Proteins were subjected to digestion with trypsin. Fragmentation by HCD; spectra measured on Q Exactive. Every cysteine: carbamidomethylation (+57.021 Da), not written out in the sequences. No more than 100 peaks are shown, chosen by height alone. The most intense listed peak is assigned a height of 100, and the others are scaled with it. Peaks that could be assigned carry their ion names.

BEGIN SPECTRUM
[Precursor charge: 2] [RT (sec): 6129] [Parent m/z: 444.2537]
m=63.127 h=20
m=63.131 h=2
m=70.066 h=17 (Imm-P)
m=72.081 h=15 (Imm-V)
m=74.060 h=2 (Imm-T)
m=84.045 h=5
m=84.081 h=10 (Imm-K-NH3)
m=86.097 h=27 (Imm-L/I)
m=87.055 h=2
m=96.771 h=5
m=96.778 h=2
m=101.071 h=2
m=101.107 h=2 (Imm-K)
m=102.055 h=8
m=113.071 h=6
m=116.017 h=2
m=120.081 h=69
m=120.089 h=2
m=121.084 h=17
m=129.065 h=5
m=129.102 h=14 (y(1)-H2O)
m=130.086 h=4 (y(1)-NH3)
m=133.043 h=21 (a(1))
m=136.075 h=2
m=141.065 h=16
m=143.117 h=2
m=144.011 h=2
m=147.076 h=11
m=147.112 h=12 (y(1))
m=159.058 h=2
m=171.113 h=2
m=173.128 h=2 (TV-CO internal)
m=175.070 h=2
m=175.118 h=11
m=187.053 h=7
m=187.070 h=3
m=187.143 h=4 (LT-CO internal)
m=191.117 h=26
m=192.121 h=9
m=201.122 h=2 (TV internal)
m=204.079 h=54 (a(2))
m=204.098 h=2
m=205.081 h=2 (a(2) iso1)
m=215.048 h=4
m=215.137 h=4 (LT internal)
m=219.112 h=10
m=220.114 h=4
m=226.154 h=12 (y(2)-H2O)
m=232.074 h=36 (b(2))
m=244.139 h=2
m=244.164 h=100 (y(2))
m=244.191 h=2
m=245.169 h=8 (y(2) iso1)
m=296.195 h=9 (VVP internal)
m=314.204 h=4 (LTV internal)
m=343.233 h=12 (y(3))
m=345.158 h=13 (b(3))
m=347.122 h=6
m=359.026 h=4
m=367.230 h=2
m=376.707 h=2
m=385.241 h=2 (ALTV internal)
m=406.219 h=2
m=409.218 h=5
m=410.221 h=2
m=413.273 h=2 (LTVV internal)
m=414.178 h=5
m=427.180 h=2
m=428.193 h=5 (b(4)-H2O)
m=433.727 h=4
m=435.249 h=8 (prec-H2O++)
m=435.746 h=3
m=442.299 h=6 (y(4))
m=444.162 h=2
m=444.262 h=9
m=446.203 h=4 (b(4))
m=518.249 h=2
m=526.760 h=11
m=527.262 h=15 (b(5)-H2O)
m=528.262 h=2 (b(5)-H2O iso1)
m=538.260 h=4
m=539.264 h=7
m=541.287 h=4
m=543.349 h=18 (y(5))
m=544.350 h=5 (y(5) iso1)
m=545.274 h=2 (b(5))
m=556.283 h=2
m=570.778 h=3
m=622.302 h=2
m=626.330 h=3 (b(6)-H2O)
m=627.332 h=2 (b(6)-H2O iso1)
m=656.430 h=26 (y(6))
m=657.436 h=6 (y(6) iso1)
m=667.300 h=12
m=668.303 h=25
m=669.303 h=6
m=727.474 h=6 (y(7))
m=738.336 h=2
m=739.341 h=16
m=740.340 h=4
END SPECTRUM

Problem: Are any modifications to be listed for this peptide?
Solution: No, none to report.

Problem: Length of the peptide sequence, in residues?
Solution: It contains 8 residues.

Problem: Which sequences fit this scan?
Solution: {"CALTVVPK": "99%"}
Another precursor seems to contribute: FAEESFR, charge 2, m/z 443.21; its peaks: 175.118 = y(1), 219.112 = b(2), 409.218 = y(3), 538.260 = y(4), 667.300 = y(5), 738.336 = y(6)